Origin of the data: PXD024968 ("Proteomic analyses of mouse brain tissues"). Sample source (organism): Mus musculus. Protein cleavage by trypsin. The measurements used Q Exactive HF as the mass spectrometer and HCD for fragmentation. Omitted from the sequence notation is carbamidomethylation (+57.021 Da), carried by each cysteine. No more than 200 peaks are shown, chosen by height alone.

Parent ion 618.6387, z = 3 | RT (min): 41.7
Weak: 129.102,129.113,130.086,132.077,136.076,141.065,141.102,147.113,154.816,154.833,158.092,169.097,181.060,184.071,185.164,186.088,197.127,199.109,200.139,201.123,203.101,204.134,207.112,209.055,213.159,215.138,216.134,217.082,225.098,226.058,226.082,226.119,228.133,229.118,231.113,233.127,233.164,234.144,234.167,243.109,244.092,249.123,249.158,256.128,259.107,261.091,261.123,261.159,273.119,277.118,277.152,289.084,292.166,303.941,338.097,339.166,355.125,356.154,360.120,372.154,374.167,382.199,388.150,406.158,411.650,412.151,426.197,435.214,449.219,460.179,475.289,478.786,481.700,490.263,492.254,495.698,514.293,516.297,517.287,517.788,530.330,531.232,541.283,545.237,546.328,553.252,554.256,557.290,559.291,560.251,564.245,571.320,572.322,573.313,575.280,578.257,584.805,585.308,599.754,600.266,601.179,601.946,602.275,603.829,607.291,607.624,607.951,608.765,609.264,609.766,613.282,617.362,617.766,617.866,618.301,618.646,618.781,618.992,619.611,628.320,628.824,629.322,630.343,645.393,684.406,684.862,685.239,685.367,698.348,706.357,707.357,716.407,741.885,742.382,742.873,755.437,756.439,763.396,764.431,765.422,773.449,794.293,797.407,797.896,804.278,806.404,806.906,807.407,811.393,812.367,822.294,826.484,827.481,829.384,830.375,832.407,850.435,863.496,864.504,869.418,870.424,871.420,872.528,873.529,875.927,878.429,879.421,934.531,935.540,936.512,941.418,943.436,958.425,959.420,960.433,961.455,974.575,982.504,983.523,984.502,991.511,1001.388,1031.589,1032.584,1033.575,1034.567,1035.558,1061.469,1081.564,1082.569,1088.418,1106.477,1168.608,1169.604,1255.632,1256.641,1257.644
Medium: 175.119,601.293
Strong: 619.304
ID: NQENISSVLYKENMGK
Estimated confidence: low, 50%
Lower-ranked matches: NQENLSSVLYKENMGK [low, 50%]
The I/L forms fit the peaks equally well.
Labelled peaks, assuming the first:
y1: 147.113
y2: 204.134
y4: 449.219
y5: 578.257
y6: 706.357
y7: 869.418
y7 2+: 435.214
y8: 982.504
y9: 1081.564
y10: 1168.608
y10 2+: 584.805
y11: 1255.632
y11 2+: 628.320
y12 2+: 684.862
y13 2+: 741.885
y14 2+: 806.404
b2: 243.109
b3: 372.154
y1-H2O: 129.102
y1-NH3: 130.086
y5-H2O: 560.251
y14-H2O 2+: 797.407
y14-NH3 2+: 797.896
b2-H2O: 225.098
b2-NH3: 226.082
b3-NH3: 355.125
immonium Y: 136.076
y10 2+ iso1: 585.308
y11 2+ iso1: 628.824
y11 2+ iso2: 629.322
y12 2+ iso1: 685.367
y6 iso1: 707.357
y13 2+ iso1: 742.382
y14 2+ iso1: 806.906
y14 2+ iso2: 807.407
y7 iso1: 870.424
y7 iso2: 871.420
y9 iso1: 1082.569
y10 iso1: 1169.604
y11 iso1: 1256.641
y11 iso2: 1257.644